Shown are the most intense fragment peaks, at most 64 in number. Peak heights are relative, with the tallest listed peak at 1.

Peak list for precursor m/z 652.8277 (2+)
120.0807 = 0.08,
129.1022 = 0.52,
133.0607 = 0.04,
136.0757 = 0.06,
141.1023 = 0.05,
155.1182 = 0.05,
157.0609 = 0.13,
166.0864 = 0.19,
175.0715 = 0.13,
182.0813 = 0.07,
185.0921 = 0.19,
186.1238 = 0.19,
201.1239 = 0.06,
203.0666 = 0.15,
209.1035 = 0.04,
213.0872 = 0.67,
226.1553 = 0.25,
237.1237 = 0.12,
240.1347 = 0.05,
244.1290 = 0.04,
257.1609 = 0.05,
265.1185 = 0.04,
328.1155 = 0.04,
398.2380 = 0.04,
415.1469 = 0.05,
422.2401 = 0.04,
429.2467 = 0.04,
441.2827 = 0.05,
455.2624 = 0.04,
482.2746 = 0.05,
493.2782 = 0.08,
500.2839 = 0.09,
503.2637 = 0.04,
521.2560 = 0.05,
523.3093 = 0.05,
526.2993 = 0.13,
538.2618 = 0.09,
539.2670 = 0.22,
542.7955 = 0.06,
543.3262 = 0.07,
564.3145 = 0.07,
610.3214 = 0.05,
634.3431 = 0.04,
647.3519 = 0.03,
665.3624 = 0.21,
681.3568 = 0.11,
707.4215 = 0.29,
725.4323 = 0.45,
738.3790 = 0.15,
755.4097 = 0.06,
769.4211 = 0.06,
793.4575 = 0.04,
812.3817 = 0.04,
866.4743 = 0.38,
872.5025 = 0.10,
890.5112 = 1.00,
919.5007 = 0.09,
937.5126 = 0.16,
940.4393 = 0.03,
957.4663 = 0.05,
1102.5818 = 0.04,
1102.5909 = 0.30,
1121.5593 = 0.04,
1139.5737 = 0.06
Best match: SDPDPKTAAGKAF
Estimated probability: 99%
PTMs: none | Molecular formula: C57H89N15O20 | Error: +0.0 ppm | Intensity explained: 38% | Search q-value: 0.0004 | Taxon: Caenorhabditis elegans | Residues whose order the peaks leave open: S1-D2, P3-D4
Peak identities:
120.0807 = 0.08 <Imm-F>,
129.1022 = 0.52 <none>,
133.0607 = 0.04 <none>,
136.0757 = 0.06 <none>,
141.1023 = 0.05 <none>,
155.1182 = 0.05 <none>,
157.0609 = 0.13 <none>,
166.0864 = 0.19 <y(1)>,
175.0715 = 0.13 <a(2)>,
182.0813 = 0.07 <none>,
185.0921 = 0.19 <none>,
186.1238 = 0.19 <none>,
201.1239 = 0.06 <none>,
203.0666 = 0.15 <b(2)>,
209.1035 = 0.04 <none>,
213.0872 = 0.67 <none>,
226.1553 = 0.25 <none>,
237.1237 = 0.12 <y(2)>,
240.1347 = 0.05 <none>,
244.1290 = 0.04 <int TAA>,
257.1609 = 0.05 <int AGK>,
265.1185 = 0.04 <none>,
328.1155 = 0.04 <int DPD>,
398.2380 = 0.04 <int PKTA>,
415.1469 = 0.05 <b(4)>,
422.2401 = 0.04 <y(4)>,
429.2467 = 0.04 <none>,
441.2827 = 0.05 <none>,
455.2624 = 0.04 <none>,
482.2746 = 0.05 <none>,
493.2782 = 0.08 <y(5)>,
500.2839 = 0.09 <none>,
503.2637 = 0.04 <none>,
521.2560 = 0.05 <none>,
523.3093 = 0.05 <none>,
526.2993 = 0.13 <int PKTAAG>,
538.2618 = 0.09 <none>,
539.2670 = 0.22 <none>,
542.7955 = 0.06 <y(11)-18^2+>,
543.3262 = 0.07 <none>,
564.3145 = 0.07 <y(6)>,
610.3214 = 0.05 <int PDPKTA>,
634.3431 = 0.04 <none>,
647.3519 = 0.03 <y(7)-18>,
665.3624 = 0.21 <y(7)>,
681.3568 = 0.11 <none>,
707.4215 = 0.29 <none>,
725.4323 = 0.45 <none>,
738.3790 = 0.15 <none>,
755.4097 = 0.06 <none>,
769.4211 = 0.06 <none>,
793.4575 = 0.04 <y(8)>,
812.3817 = 0.04 <b(8)>,
866.4743 = 0.38 <none>,
872.5025 = 0.10 <y(9)-18>,
890.5112 = 1.00 <y(9)>,
919.5007 = 0.09 <none>,
937.5126 = 0.16 <none>,
940.4393 = 0.03 <b(10)>,
957.4663 = 0.05 <none>,
1102.5818 = 0.04 <none>,
1102.5909 = 0.30 <y(11)>,
1121.5593 = 0.04 <b(12)-18>,
1139.5737 = 0.06 <b(12)>

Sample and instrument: This one is from Caenorhabditis elegans. Sample details: strain: syp-4::ha(ie29); gfp::cosa-1(meIs8); genotype: HA-tagged SYP-4, GFP-tagged COSA-1; material: meiotic nuclei from germline; time: young adult (48 hours after L1); medium: peptone-enriched nematode growth medium with E. coli OP50; treatment: bait: anti-HA antibody (SYP-4::HA); extract: anti-HA immunoprecipitation, in-gel digestion. For digestion, chymotrypsin was used.